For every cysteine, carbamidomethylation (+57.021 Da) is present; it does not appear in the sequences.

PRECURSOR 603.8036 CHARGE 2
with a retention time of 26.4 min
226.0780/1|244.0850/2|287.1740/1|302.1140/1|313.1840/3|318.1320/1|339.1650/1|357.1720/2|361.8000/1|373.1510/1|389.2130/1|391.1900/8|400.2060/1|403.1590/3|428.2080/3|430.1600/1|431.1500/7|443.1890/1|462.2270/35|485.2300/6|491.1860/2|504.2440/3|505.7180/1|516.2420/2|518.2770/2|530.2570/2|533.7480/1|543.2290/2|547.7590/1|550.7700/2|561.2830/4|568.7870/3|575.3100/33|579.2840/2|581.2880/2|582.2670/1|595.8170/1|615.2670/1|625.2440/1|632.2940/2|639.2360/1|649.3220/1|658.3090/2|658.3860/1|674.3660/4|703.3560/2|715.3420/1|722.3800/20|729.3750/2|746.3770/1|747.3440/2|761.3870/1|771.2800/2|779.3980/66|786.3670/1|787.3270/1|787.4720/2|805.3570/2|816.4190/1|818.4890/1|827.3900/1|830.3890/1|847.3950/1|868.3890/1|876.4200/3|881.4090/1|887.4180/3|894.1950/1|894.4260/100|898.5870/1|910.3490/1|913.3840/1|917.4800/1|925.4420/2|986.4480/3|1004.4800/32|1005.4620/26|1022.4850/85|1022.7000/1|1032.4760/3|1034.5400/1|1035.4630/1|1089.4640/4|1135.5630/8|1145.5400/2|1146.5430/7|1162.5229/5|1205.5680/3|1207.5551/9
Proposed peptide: ALQDGFLATDR
Match probability: 99%
Protein: Protein phosphatase 2C homolog 2 (PDIGIT_LOCUS11395, A0A9W4XNR0)
Organism: Periconia digitata
Order not fixed by the main ion series: T9-R11
Annotation: 313.1840 b3+; 357.1720 internal LQD; 389.2130 internal GFLA; 391.1900 y3+; 428.2080 b4+; 462.2270 y4+; 485.2300 b5+; 575.3100 y5+; 615.2670 b6-NH3+; 632.2940 b6+; 722.3800 y6+; 761.3870 y7-H2O+; 779.3980 y7+; 816.4190 b8+; 876.4200 y8-H2O+; 894.4260 y8+; 1004.4800 y9-H2O+; 1005.4620 y9-NH3+; 1022.4850 y9+; 1135.5630 y10+

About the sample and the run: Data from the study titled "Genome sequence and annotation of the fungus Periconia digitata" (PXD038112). Sample: Periconia digitata. The sample: strain: Y3 (CNCM I-4278); material: mycelium. enzyme=trypsin. Spectra from timsTOF Pro.